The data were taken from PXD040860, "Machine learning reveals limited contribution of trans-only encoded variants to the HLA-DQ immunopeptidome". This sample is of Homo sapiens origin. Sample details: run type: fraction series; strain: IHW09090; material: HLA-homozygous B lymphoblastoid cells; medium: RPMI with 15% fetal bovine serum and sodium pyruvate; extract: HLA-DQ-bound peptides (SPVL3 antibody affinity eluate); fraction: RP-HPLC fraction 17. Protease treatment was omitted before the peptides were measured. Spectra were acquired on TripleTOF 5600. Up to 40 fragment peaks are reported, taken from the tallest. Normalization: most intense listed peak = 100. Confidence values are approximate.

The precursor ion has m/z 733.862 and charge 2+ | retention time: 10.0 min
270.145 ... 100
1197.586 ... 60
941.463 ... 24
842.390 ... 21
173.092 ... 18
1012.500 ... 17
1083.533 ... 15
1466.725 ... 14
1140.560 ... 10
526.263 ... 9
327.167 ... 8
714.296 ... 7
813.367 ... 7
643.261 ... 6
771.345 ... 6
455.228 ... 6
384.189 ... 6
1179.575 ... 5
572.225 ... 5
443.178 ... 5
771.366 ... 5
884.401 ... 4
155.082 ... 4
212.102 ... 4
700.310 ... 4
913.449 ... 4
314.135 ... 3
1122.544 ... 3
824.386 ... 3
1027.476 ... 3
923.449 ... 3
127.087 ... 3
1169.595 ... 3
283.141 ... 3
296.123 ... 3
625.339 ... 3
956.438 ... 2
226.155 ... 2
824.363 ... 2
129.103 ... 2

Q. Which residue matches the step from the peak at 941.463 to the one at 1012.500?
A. The interval measures 71.037 and matches alanine (A), residue mass 71.037.

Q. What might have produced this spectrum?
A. {"KPSEEEAAVAAGGPPG": "99%"}

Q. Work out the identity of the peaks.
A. y(3) 270.145, b(13) 1197.586, b(9) 941.463, b(8) 842.390, y(2) 173.092, b(10) 1012.500, b(11) 1083.533, b(12) 1140.560, y(7) 526.263, y(4) 327.167, int. PSEEEA 643.261, b(7) 771.345, y(6) 455.228, y(5) 384.189, b(13)-18 1179.575, int. PSEEE 572.225, int. PSEE 443.178, y(2)-18 155.082, int. GGP 212.102, b(6) 700.310, int. PSE 314.135, b(12)-18 1122.544, b(8)-18 824.386, b(9)-18 923.449, int. AGGP 283.141, int. PSE-18 296.123, y(8) 625.339, b(2) 226.155

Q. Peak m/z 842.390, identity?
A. m/z 842.390 corresponds to b(8), i.e. the first 8 residues (KPSEEEAA), charge 1+.